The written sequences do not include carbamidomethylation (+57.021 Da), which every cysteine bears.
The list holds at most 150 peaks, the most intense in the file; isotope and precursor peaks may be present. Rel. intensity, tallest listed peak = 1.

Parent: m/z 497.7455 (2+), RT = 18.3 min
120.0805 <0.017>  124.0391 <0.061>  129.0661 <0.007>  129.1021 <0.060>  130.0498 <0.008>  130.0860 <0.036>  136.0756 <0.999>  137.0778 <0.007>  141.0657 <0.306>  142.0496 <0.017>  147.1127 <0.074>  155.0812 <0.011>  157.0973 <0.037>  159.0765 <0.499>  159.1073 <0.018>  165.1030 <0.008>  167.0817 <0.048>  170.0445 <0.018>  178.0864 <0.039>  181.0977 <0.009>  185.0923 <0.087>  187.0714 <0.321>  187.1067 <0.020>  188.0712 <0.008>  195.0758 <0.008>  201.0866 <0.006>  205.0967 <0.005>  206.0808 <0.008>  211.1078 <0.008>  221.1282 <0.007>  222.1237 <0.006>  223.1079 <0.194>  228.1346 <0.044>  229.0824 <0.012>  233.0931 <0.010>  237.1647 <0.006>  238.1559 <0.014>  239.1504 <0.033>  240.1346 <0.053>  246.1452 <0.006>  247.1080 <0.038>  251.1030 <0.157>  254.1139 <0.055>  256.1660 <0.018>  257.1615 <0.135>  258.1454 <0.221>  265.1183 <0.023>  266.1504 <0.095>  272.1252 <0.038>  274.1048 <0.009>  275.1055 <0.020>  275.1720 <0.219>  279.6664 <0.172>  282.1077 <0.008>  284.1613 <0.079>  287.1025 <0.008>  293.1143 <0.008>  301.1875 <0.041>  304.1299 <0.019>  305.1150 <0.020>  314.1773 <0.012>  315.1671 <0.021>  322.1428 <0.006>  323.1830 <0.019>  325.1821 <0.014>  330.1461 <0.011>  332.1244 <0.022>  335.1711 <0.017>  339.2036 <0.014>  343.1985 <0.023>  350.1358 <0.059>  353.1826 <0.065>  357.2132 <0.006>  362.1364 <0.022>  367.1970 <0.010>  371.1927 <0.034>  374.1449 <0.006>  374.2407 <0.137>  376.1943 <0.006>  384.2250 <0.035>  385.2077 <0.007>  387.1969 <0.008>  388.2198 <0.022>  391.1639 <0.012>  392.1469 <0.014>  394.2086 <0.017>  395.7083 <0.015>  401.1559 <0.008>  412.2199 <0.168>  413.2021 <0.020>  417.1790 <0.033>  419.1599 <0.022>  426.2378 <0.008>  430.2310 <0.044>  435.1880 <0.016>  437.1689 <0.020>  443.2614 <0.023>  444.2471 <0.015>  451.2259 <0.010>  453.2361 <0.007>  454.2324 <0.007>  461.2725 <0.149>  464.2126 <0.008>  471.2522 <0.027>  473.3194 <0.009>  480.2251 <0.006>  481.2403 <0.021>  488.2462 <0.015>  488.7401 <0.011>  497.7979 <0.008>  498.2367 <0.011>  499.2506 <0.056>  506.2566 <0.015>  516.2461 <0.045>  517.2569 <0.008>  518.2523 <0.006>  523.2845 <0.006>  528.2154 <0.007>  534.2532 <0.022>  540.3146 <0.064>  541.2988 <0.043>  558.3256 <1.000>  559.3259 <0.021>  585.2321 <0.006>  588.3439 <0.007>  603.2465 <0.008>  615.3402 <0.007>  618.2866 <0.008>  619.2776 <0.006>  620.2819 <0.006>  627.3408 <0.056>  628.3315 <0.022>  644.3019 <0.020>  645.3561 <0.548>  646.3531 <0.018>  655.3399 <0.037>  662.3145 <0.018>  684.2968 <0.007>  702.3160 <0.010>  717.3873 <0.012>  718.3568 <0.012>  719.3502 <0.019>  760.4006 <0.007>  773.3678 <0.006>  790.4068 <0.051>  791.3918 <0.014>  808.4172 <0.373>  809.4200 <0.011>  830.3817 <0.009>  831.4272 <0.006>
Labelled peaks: 147.1127: y1+ +K, 275.1720: y2+ +Q, 374.2407: y3+ +V, 461.2725: y4+ +S, 558.3256: y5+ +P, 279.6664: y5++, 645.3561: y6+ +S, 323.1830: y6++, 808.4172: y7+ +Y, 187.0714: b2+ +GE, 350.1358: b3+ +Y, 437.1689: b4+ +S, 129.1021: y1-H2O+, 130.0860: y1-NH3+, 257.1615: y2-H2O+, 258.1454: y2-NH3+, 357.2132: y3-NH3+, 443.2614: y4-H2O+, 444.2471: y4-NH3+, 540.3146: y5-H2O+, 541.2988: y5-NH3+, 627.3408: y6-H2O+, 628.3315: y6-NH3+, 314.1773: y6-H2O++, 790.4068: y7-H2O+, 791.3918: y7-NH3+, 395.7083: y7-H2O++, 332.1244: b3-H2O+, 419.1599: b4-H2O+, 603.2465: b6-H2O+, 702.3160: b7-H2O+, 159.0765: a2+, 322.1428: a3+, 488.7401: parent-H2O++, 157.0973: int. SP-CO, 167.0817: int. SP-H2O, 185.0923: int. SP, 187.1067: int. SV, 223.1079: int. YS-CO, 228.1346: int. VQ, 233.0931: int. YS-H2O, 251.1030: int. YS, 254.1139: int. SPS-H2O, 265.1183: int. EY-CO, 266.1504: int. PSV-H2O, 272.1252: int. SPS, 275.1055: int. EY-H2O, 284.1613: int. PSV, 293.1143: int. EY, 315.1671: int. SVQ, 371.1927: int. SPSV, 412.2199: int. PSVQ, 435.1880: int. YSPS, 136.0756: imm Y, 137.0778: imm Y iso1, 559.3259: y5+ iso1, 809.4200: y7+ iso1
Call: GEYSPSVQK (99%)
PTMs: none | Formula: C43H67N11O16 | Theoretical neutral mass: 993.4767 Da | Error: -0.3 ppm | Intensity explained: 79% | Cleavages seen: 7 of 8 | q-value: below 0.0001

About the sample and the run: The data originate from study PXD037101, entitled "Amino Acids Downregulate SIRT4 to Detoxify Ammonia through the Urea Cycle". The biological source of the sample is Mus musculus. Experimental condition: material: liver; extract: carbamyl-lysine peptide immunoenrichment. The proteins underwent trypsin digestion. Measured on Orbitrap Fusion Lumos (HCD).